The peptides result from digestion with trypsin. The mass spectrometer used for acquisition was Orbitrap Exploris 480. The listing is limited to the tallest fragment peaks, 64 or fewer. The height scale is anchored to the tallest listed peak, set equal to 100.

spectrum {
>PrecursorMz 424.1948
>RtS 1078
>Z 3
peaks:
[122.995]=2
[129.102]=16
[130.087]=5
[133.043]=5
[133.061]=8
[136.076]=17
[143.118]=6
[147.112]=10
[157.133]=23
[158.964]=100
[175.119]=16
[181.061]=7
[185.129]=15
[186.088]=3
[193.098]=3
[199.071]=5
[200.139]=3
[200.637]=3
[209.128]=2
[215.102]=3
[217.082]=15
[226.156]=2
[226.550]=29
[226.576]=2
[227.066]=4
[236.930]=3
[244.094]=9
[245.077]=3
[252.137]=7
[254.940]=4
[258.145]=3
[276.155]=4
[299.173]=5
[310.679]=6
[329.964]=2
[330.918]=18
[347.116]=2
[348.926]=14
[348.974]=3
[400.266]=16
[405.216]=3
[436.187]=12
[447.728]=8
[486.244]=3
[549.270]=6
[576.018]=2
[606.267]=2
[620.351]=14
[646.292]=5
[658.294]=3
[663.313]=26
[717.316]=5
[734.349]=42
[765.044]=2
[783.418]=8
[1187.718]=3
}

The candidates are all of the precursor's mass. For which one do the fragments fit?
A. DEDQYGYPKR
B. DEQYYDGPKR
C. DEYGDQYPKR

A, peptide DEDQYGYPKR.

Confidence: 0.99
Fragment ions: 136.076 is imm Y | 175.119 is y1 | 200.637 is y3++ | 217.082 is a2 | 227.066 is b2-H2O | 245.077 is b2 | 310.679 is y5++ | 400.266 is y3 | 447.728 is y7-NH3++ | 620.351 is y5 | 783.418 is y6